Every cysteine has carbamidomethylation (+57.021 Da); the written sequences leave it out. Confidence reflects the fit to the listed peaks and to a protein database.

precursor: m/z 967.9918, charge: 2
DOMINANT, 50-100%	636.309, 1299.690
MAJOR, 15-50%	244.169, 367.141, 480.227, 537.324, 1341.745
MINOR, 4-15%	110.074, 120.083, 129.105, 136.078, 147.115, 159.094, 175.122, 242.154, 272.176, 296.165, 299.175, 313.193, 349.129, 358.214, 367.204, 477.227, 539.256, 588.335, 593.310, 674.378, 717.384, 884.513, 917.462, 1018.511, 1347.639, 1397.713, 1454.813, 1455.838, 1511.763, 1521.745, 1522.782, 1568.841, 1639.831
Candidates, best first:
1. PPTAGPDPALTAEEWLGGR (90%)
Monoisotopic mass: 1933.9534 Da
Precursor error: +8.1 ppm
Bond coverage: 9 of 18
Source protein: Coronin-1A (CORO1A, P31146)
Protein positions: 365-383
Organism: Homo sapiens
Residues the ladder does not order: P1-T3, P6-D7, P8-L10, A12-E13, W15-G18
Fragment matches:
ion	m/z
imm(W)	159.09
y1	175.12
b3	296.17
b4	367.20
internal-PTAGPD	539.26
y5	588.34
y11-NH3++	593.31
b7	636.31
y6	717.38
y8	917.46
y9	1018.51
y12	1299.69
y14	1511.76
y16	1639.83

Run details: Organism: Homo sapiens. Frag. method: HCD.